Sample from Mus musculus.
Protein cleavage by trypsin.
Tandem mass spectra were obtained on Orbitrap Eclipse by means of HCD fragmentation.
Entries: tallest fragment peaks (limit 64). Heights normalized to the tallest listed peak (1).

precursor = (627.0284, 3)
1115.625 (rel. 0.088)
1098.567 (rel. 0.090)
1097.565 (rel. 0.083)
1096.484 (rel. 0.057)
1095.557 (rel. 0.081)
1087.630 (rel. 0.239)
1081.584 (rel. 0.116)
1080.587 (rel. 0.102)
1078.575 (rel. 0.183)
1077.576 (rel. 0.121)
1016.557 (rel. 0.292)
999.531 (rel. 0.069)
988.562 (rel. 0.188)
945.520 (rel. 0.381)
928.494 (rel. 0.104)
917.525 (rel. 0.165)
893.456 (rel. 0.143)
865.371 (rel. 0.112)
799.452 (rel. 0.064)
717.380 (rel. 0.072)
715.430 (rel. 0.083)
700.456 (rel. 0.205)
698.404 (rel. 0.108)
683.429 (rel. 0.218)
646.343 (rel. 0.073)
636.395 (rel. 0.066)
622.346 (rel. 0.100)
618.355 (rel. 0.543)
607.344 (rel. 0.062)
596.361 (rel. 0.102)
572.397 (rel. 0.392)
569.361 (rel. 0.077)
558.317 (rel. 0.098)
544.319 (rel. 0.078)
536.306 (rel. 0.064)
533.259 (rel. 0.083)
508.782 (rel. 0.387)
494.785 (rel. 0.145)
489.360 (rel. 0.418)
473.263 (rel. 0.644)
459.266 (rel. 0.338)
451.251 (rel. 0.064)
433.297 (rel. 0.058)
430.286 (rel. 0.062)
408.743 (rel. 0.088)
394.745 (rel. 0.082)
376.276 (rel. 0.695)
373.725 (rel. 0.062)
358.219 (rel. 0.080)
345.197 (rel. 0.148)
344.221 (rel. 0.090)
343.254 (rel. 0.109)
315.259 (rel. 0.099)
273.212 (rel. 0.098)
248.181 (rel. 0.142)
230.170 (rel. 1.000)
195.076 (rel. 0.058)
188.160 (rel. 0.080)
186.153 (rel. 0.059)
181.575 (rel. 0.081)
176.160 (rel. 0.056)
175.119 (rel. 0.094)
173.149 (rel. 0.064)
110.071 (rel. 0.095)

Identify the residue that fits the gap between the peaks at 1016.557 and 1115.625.
That is a gap of 99.068, so it matches valine (V) (residue mass 99.068).

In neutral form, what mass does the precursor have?
The value is 1878.063 Da, the product of (m/z − 1.00728) and 3.

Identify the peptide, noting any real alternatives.
(tmt)-RTVETEAVQM(ox)LK(tmt)
Chance of being right: 0.99

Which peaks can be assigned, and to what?
230.170	intact tag
376.276	y1
473.263	b6^2+
489.360	y2
572.397	y3-CH4SO
508.782	b7^2+
945.520	b6
459.266	y6-NH3^2+
1016.557	b7
1087.630	a8
700.456	y4-CH4SO
988.562	a7
917.525	y6-NH3
698.404	b4-NH3
928.494	b6-NH3
622.346	b9^2+
558.317	b8^2+
408.743	b5^2+
1115.625	b8
715.430	b4
358.219	b4^2+
569.361	b3-NH3
999.531	b7-NH3
636.395	y3
799.452	b5-NH3

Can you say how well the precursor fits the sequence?
By calculation the m/z is 627.0290, which means an error of -0.9 ppm.

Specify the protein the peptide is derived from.
Serine/threonine-protein phosphatase 2A 56 kDa regulatory subunit (Ppp2r5d, Q7TNL5), residues 542 to 553.